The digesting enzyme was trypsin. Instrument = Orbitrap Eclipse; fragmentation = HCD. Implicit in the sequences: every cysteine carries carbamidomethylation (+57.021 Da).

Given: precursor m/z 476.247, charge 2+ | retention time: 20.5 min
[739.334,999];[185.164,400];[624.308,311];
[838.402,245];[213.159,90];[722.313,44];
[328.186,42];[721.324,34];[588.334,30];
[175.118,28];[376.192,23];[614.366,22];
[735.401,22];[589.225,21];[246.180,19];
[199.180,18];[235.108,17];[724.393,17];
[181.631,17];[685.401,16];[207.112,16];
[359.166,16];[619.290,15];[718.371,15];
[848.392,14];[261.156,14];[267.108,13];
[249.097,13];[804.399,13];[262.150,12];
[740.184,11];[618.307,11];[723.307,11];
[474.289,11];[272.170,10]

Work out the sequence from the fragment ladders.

The neutral mass calculated from the precursor m/z 476.247 and charge 2+ is 950.479 Da.

y ions read from the C-terminal end; the starting point is water plus a proton (19.018):
y1 175.118: +156.100 = R
y2 262.150: +87.032 = S
y3 376.192: +114.042 = N
y5 624.308: +248.116 = a mass that would fit F + T
y6 739.334: +115.026 = D
y7 838.402: +99.068 = V
Going from the last y ion to the whole peptide (MH+): 113.08 = L/I

In the b series, reading runs from the N-terminus and begins at a proton (1.007):
b2 213.159: +212.152 = a mass that would fit L/I + V
b3 328.186: +115.027 = D

Result: LVD<gap 248.116>NSR, incomplete where a mass is shown. L stands for leucine or isoleucine, which have the same mass.

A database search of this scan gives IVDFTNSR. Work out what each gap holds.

248.116 = FT (calculated 248.116)
The whole peptide comes to 950.482 Da, against 950.479 measured.

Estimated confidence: 99%
Fragment ions: y6 739.334, a2 185.164, y5 624.308, y7 838.402, b2 213.159, y6-NH3 722.313, b3 328.186, y6-H2O 721.324, y1 175.118, y3 376.192, y3-NH3 359.166, y2 262.150